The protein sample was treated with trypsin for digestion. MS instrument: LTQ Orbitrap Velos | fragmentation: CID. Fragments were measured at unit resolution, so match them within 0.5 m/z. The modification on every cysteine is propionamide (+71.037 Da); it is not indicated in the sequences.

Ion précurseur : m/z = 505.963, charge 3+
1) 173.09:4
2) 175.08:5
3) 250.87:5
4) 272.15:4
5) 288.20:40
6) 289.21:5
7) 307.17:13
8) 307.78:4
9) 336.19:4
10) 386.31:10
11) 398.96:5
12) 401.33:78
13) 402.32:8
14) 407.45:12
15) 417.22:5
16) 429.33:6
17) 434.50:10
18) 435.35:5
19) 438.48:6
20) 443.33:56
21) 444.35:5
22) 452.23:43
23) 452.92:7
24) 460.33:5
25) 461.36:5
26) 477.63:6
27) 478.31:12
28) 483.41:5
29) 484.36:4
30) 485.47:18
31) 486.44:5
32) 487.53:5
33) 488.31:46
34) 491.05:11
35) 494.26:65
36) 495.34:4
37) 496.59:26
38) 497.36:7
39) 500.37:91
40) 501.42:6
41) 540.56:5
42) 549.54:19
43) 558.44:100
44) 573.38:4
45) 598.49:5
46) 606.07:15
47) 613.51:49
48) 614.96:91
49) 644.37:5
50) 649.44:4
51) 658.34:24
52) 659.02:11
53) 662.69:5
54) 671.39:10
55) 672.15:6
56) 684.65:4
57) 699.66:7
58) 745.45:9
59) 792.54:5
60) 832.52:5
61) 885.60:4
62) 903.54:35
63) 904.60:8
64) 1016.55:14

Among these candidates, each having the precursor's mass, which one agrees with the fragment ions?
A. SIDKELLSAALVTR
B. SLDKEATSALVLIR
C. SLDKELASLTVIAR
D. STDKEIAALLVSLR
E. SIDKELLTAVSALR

B
Matched b and y ions stand at 7 for A, 21 for B, 6 for C, 7 for D and 8 for E.

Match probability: 0.99
Labelled peaks:
| m/z | ion |
|---|---|
| 173.09 | a2 |
| 175.08 | y1 |
| 288.20 | y2 |
| 307.17 | y5 2+ |
| 386.31 | y7 2+ |
| 401.33 | y3 |
| 402.32 | y3 isotope |
| 443.33 | b9-H2O 2+ |
| 452.23 | b9 2+ |
| 483.41 | y4-NH3 |
| 500.37 | y4 |
| 501.42 | y4 isotope |
| 549.54 | b11-H2O 2+ |
| 558.44 | b11 2+ |
| 573.38 | b5 |
| 606.07 | b12-H2O 2+ |
| 613.51 | y5 |
| 614.96 | b12 2+ |
| 644.37 | b6 |
| 658.34 | y12 2+ |
| 671.39 | b13 2+ |
| 684.65 | y6 |
| 745.45 | b7 |
| 832.52 | b8 |
| 903.54 | b9 |
| 904.60 | b9 isotope |
| 1016.55 | b10 |